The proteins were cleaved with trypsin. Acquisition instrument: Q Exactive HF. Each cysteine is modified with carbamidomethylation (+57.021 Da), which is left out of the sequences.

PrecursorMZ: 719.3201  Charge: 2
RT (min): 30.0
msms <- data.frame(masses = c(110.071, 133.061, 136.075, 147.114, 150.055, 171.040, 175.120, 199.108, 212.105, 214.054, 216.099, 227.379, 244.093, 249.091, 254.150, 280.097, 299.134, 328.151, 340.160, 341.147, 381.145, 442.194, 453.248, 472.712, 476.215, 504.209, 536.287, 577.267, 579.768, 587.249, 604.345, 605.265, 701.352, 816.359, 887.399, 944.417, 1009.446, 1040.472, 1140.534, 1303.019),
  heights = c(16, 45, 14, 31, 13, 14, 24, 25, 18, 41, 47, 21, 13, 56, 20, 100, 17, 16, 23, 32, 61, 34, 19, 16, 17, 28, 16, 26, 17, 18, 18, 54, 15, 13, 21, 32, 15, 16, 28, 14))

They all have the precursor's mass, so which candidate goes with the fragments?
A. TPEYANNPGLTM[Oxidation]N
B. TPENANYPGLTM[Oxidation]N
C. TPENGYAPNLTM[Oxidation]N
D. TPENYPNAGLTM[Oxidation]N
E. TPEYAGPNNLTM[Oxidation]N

Candidate D, TPENYPNAGLTM[Oxidation]N. How many b and y ions match? 7 for A, 8 for B, 7 for C, 10 for D and 6 for E.

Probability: 0.99
Peak assignments:
280.097 → y2
381.145 → y3
249.091 → int(TM[Oxidation])
605.265 → b5
216.099 → y2-CH4SO
133.061 → y1
442.194 → b4
944.417 → b9
341.147 → int(PEN)
504.209 → int(PENY)
1140.534 → b11-H2O
577.267 → a5
199.108 → b2
340.160 → int(PNAG)
887.399 → b8
453.248 → int(PNAGL)
212.105 → int(PN)
587.249 → b5-H2O
476.215 → y4-H2O
1040.472 → b10-NH3
328.151 → b3
136.075 → imm. Y
816.359 → b7
244.093 → int(EN)